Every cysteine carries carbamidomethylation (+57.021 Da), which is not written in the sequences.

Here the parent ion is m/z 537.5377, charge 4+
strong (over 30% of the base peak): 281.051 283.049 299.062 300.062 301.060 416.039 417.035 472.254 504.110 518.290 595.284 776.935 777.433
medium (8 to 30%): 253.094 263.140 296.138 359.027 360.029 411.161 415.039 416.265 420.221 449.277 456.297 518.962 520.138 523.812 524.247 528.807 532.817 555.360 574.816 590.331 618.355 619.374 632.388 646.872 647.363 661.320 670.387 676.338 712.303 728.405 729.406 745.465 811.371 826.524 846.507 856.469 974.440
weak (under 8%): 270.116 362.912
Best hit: SHADLAPYIDHTLLKPEAR
Match probability: 0.99
Molecular formula: C96H151N27O29
Calculated mass: 2146.1171 Da
Explained intensity: 26%
Bonds covered: 10 of 18
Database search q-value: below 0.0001
Organism: Myxococcus xanthus
Ion assignments:
- 296.138: b3
- 411.161: b4
- 472.254: y4
- 518.290: y13^3
- 523.812: y9-18^2
- 524.247: b5
- 532.817: y9^2
- 590.331: y10^2
- 595.284: b6
- 646.872: y11^2
- 661.320: b12^2
- 728.405: y12^2
- 776.935: y13^2
- 777.433: y13^2 iso1
- 826.524: y7

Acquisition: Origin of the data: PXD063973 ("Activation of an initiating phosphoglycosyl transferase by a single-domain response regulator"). The analysed material came from Myxococcus xanthus DK 1622. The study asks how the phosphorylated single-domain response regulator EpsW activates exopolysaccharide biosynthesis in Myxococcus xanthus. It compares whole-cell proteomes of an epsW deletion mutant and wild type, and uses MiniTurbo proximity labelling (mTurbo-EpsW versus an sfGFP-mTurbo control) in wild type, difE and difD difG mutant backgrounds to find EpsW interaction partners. Experimental condition: strain: DK1622 background; material: cells. Enzyme: trypsin. The fragmentation method was HCD, and the measurements were made on Orbitrap Exploris 480.